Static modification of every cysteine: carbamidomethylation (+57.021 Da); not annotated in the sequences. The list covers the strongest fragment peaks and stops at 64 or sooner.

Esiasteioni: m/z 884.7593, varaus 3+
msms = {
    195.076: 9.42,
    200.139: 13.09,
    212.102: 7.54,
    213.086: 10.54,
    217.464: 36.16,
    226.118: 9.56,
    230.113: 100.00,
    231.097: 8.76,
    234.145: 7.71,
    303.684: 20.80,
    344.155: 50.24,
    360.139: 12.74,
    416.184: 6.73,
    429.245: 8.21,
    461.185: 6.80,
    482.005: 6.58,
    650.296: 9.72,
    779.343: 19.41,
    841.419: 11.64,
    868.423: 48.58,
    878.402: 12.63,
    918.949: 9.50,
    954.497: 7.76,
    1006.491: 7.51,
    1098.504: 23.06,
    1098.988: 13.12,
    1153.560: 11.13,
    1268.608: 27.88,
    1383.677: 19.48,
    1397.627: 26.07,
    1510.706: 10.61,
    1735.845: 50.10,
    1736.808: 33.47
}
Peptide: TQNITEETPQIEDFKVESEEASK - 0.99
Calculated monoisotopic mass: 2651.2450 Da | Explained intensity: 72% | Bonds covered: 14 of 22 | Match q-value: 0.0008 | From protein: Helix-turn-helix domain-containing protein (IGS65_007530, A0AAX1K288) | Protein positions: 119-141 | Residues whose order the peaks leave open: T1-Q2, T5-E7, P9-Q10, S18-A21, S22-K23
Assigned peaks: 212.102 is b2-18, 213.086 is b2-17, 226.118 is int(PQ), 230.113 is b2, 231.097 is int(TE), 234.145 is y2, 344.155 is b3, 360.139 is int(TEE), 461.185 is int(TEET), 650.296 is y6, 779.343 is y7, 868.423 is y15(2+), 878.402 is y8, 918.949 is y16(2+), 1006.491 is y9, 1098.504 is y19(2+), 1153.560 is y10, 1268.608 is y11, 1397.627 is y12, 1510.706 is y13, 1735.845 is y15

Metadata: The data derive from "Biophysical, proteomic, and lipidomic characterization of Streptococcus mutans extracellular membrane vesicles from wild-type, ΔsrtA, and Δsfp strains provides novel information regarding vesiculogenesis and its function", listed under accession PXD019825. The sample derives from Streptococcus mutans serotype C. Conditions of this sample: material: cytoplasmic membrane; medium: Terleckyj defined medium; genotype: wild type. The proteins were cleaved with trypsin. Measurements were performed with Q Exactive HF as the instrument.